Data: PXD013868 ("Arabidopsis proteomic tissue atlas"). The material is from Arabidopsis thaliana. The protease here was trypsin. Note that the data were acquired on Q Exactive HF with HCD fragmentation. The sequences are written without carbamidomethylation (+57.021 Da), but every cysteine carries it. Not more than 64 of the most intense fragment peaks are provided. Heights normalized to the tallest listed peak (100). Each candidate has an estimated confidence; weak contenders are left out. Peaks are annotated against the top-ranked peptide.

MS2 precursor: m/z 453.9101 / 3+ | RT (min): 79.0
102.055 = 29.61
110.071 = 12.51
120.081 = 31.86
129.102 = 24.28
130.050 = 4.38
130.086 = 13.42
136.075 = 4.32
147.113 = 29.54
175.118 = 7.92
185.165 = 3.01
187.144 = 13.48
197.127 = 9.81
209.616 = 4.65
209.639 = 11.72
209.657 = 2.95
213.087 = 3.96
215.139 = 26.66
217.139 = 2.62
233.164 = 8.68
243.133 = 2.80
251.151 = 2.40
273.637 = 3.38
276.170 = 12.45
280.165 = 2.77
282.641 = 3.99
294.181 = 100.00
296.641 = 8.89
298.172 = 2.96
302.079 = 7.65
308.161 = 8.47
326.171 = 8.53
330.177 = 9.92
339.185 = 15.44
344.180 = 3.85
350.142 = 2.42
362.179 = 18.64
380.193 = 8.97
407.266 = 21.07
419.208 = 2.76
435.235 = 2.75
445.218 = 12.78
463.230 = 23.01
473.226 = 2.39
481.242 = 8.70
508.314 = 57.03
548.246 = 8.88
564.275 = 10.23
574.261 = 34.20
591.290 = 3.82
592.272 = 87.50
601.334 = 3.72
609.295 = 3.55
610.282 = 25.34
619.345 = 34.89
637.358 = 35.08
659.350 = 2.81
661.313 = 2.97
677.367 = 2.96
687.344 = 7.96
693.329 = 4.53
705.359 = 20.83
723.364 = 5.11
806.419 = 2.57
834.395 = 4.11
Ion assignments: y1 +K (147.113); y2 +F (294.181); y3 +I (407.266); y4 +T (508.314); y5 +E (637.358); b2 +EL (243.133); b3 +H (380.193); b4 +T (481.242); b5 +E (610.282); b6 +I (723.364); y1-18 (129.102); y1-17 (130.086); y2-18 (276.170); y5-18 (619.345); b3-18 (362.179); b4-18 (463.230); b5-18 (592.272); b5-18^2+ (296.641); b6-18 (705.359); b7-18 (834.395); a1 (102.055); a2 (215.139); internal LH (251.151); internal TEI-18 (326.171); internal TEI (344.180); internal TEIE (473.226); imm. H (110.071); imm. F (120.081)
Rank 1: ELHTEIETIFK - 0.99
Elemental formula: C62H98N14O20
Theoretical neutral mass: 1358.7082 Da
Precursor mass error: +0.2 ppm
Intensity explained: 73%
Cleavages seen: 9 of 10
Neutral mass: 1358.708 Da